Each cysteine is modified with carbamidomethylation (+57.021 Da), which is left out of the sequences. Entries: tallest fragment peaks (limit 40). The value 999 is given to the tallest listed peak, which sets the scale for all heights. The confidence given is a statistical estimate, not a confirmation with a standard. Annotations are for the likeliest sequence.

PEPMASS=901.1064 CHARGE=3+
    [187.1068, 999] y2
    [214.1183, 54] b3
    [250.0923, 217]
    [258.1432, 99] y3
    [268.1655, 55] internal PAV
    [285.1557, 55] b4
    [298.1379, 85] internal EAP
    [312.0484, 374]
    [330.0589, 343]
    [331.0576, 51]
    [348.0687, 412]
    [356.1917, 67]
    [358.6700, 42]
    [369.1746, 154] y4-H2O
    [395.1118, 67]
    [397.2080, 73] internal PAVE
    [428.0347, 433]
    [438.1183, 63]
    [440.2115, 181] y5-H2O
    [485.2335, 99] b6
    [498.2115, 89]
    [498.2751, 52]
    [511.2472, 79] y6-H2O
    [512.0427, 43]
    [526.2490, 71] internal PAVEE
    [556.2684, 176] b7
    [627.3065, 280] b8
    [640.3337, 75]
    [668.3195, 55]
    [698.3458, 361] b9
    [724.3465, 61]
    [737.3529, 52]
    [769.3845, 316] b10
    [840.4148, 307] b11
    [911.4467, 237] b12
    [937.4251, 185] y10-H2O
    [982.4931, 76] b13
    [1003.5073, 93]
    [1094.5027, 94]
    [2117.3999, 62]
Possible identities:
#1 AAAAEAAAAAAAAPAVEEAPAEEAPAAEAPA | 90%
Modified residues: none
Molecular formula: C115H181N31O44
Calculated monoisotopic mass: 2700.2879 Da
Precursor error: +3.5 ppm
Matched intensity: 59%
Backbone bonds with an ion: 12 of 30
Precursor neutral mass: 2700.297 Da
Peptide ends: one end was not made by the enzyme

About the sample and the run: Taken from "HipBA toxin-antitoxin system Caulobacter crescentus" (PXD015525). The sample was prepared from Caulobacter vibrioides NA1000. The sample: strain: NA1000; material: cells; genotype: wild type; time: exponential phase; medium: PYE; extract: SCX fraction, IMAC phosphopeptide enrichment. Digested with trypsin. How were the spectra acquired? On Q Exactive, using HCD.